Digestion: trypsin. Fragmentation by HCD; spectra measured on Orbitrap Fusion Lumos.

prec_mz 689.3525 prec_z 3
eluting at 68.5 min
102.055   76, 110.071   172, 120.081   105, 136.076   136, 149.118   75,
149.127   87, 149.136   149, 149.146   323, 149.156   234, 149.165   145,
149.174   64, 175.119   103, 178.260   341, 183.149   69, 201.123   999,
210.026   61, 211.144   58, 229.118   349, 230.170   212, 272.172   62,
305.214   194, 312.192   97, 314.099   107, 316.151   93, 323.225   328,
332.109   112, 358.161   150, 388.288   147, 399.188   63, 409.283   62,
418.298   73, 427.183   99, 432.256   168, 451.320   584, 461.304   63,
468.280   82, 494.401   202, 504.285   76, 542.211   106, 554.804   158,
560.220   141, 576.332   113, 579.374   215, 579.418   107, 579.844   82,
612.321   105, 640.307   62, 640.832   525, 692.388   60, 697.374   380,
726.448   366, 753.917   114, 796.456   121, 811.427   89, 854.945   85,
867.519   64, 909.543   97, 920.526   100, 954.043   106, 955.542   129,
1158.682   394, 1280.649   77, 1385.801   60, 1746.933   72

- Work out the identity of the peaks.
  451.320 y1+ +K(tmtpro)
579.374 y2+ +Q
726.448 y3+ +F
432.256 y4++ +H
920.526 y5+ +G
504.285 y6++ +S
554.804 y7++ +T
612.321 y8++ +D
1280.649 y9+ +G
640.832 y9++
697.374 y10++ +I
753.917 y11++ +I
811.427 y12++ +D
854.945 y13++ +S
229.118 b2+ +DL
358.161 b3+ +E
560.220 b5+ +SD
427.183 b4-H2O+
542.211 b5-H2O+
201.123 a2+
314.099 int(ESD-H2O)
316.151 int(SDI)
332.109 int(ESD)
102.055 immonium E
110.071 immonium H
120.081 immonium F
305.214 intact tag

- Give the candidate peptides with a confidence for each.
    DLESDIIGDTSGHFQK(tmtpro) [99%]

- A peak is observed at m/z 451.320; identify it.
  m/z 451.320 is identified as y1+, representing the last residue (K), charge 1+.